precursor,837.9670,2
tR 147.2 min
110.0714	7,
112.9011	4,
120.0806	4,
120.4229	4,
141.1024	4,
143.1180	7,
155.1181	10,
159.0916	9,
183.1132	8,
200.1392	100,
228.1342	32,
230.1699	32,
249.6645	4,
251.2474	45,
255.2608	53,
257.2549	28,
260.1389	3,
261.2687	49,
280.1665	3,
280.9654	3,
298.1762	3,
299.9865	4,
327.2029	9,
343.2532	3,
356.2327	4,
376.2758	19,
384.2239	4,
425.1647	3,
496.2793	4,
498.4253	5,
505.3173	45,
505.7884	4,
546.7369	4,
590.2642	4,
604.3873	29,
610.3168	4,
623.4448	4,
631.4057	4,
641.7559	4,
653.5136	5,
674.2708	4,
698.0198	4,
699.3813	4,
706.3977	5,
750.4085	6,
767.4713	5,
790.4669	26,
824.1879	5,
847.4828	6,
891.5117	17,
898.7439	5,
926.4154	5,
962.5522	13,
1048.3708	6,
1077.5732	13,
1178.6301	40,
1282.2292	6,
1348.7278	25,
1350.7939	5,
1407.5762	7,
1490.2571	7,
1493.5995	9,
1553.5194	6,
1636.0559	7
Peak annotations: 376.2758 is y1; 505.3173 is y2; 604.3873 is y3; 790.4669 is y4; 891.5117 is y5; 962.5522 is y6; 1077.5732 is y7; 1178.6301 is y8; 1348.7278 is y10; 228.1342 is b2; 327.2029 is b3; 384.2239 is b4; 200.1392 is a2; 159.0916 is W immonium; 230.1699 is tag ion
Peptide: NIVGLTDATWVEK(tmt), 99%
PTMs: a TMT 6/10/11-plex tag on K13 | Precursor mass error: +0.2 ppm | Backbone bonds with an ion: 11 of 12 | Protein: Fibrillin 1 (MGAL_10B036187, A0A8B6GUZ8) | Observed mass: 1673.919 Da

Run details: The biological material was derived from Mytilus galloprovincialis. Conditions of this sample: run type: fraction series; material: gills; mixed conditions: control, solvent control (acetone) and TDCPP 10 µg/L at 7 and 28 days; extract: high pH reversed-phase peptide fraction; fraction: fraction 4. The protease here was trypsin. The data come from LTQ Orbitrap Elite.